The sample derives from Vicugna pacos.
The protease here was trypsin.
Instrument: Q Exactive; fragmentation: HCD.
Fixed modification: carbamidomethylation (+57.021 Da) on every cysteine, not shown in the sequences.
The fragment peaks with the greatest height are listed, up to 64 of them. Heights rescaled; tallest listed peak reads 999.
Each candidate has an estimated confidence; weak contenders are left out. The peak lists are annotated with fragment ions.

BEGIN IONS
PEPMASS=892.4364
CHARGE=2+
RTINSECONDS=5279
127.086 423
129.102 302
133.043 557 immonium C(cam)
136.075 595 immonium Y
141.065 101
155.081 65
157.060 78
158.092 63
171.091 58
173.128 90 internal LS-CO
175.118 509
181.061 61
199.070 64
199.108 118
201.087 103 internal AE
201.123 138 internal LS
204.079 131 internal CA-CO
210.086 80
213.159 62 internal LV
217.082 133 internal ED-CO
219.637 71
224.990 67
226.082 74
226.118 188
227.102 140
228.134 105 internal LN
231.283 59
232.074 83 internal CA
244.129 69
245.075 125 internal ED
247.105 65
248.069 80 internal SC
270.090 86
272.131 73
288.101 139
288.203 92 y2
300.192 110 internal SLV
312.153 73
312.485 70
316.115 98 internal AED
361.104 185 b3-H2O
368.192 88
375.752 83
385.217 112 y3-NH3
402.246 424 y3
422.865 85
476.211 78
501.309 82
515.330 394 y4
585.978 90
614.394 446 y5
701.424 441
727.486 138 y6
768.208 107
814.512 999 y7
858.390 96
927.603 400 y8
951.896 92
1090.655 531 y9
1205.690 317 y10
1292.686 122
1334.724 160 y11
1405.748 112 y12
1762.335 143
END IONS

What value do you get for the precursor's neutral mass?
The m/z less the proton mass (1.00728), all multiplied by 2, is 1782.858 Da.

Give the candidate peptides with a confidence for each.
MSCAEDYLSLVLNRL [99%]

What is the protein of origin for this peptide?
Albumin (ALB, A0A6I9IHM8), residues 469 to 483.

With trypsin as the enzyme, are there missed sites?
1 skipped, after R14.

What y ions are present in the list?
y2, y3, y4, y5, y6, y7, y8, y9, y10, y11 and y12.

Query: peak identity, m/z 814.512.
The identity of the m/z 814.512 peak is y7: the last 7 residues (SLVLNRL), charge 1+.